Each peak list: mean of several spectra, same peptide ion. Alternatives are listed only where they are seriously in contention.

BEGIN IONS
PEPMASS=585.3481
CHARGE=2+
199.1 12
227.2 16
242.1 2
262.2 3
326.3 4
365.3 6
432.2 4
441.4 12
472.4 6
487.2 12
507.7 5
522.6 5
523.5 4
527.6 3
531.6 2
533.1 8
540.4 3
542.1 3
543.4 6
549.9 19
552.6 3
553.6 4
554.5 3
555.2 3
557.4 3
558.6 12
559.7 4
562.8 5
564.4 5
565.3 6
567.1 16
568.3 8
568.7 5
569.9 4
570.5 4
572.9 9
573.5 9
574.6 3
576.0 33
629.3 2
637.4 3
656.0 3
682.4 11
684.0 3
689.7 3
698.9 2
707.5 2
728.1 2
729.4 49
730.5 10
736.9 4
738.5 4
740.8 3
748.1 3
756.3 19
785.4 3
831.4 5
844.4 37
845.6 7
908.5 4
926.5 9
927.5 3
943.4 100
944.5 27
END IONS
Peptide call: IIVDPVTGLSR (99%)
PTMs: none
Calculated mass: 1168.6816 Da
Share of listed intensity explained: 57%
Backbone bonds with an ion: 6 of 10
Protein: RNA-binding post-transcriptional regulator csx1 (csx1, O13759)
Residues: 214-224
Order not shown by the fragments: P5-V6, G8-L9, S10-R11
Peak annotations: [(943.4, "y9"), (729.4, "y7"), (844.4, "y8"), (576.0, "precursor-H2O^2"), (944.5, "y9 iso1"), (227.2, "b2"), (199.1, "a2"), (441.4, "b4"), (730.5, "y7 iso1"), (926.5, "y9-NH3"), (845.6, "y8 iso1"), (432.2, "y4"), (738.5, "b7"), (326.3, "b3"), (908.5, "b9"), (637.4, "b6"), (927.5, "y9-NH3 iso1"), (262.2, "y2")]

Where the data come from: Organism: Schizosaccharomyces pombe. The fragments were produced by CID. Fragment masses are of low resolution, good to about 0.5 m/z.